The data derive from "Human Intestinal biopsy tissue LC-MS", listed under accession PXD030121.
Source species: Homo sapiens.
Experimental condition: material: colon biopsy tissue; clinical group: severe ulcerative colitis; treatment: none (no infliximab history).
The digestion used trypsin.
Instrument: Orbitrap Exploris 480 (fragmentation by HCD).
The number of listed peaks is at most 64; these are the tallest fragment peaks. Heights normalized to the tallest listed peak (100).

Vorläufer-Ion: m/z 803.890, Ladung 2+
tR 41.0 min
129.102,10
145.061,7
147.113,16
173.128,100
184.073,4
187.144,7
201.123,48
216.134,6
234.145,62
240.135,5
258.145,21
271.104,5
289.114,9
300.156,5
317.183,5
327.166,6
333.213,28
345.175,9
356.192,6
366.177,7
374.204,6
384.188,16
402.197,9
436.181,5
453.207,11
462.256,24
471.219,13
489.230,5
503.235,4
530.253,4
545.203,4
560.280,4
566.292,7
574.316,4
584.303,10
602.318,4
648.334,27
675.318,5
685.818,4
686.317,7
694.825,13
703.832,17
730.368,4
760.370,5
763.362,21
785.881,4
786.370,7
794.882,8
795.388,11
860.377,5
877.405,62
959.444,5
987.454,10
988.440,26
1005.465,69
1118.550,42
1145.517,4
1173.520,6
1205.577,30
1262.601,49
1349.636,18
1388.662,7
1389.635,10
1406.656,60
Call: SLGSGSLQNDWEVSK 99%
Modifications: none; Molecular formula: C68H107N19O26; Theoretical neutral mass: 1605.7635 Da; Backbone bonds with an ion: 14 of 14; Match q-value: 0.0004; Precursor neutral mass: 1605.765 Da
Fragment annotation:
129.102,10 y1-H2O
145.061,7 int. GS
147.113,16 y1
173.128,100 a2
184.073,4 n/a
187.144,7 n/a
201.123,48 b2
216.134,6 y2-H2O
234.145,62 y2
240.135,5 b3-H2O
258.145,21 b3
271.104,5 n/a
289.114,9 int. GSGS
300.156,5 n/a
317.183,5 a4
327.166,6 b4-H2O
333.213,28 y3
345.175,9 b4
356.192,6 int. LQN
366.177,7 n/a
374.204,6 a5
384.188,16 b5-H2O
402.197,9 b5
436.181,5 n/a
453.207,11 n/a
462.256,24 y4
471.219,13 b6-H2O
489.230,5 b6
503.235,4 y8^2
530.253,4 n/a
545.203,4 int. NDWE
560.280,4 n/a
566.292,7 n/a
574.316,4 a7
584.303,10 b7-H2O
602.318,4 b7
648.334,27 y5
675.318,5 y12^2
685.818,4 n/a
686.317,7 n/a
694.825,13 y13-H2O^2
703.832,17 y13^2
730.368,4 b8
760.370,5 y14^2
763.362,21 y6
785.881,4 n/a
786.370,7 n/a
794.882,8 precursor-H2O^2
795.388,11 precursor-H2O^2 iso1
860.377,5 y7-NH3
877.405,62 y7
959.444,5 b10
987.454,10 y8-H2O
988.440,26 y8-NH3
1005.465,69 y8
1118.550,42 y9
1145.517,4 b11
1173.520,6 n/a
1205.577,30 y10
1262.601,49 y11
1349.636,18 y12
1388.662,7 n/a
1389.635,10 y13-NH3
1406.656,60 y13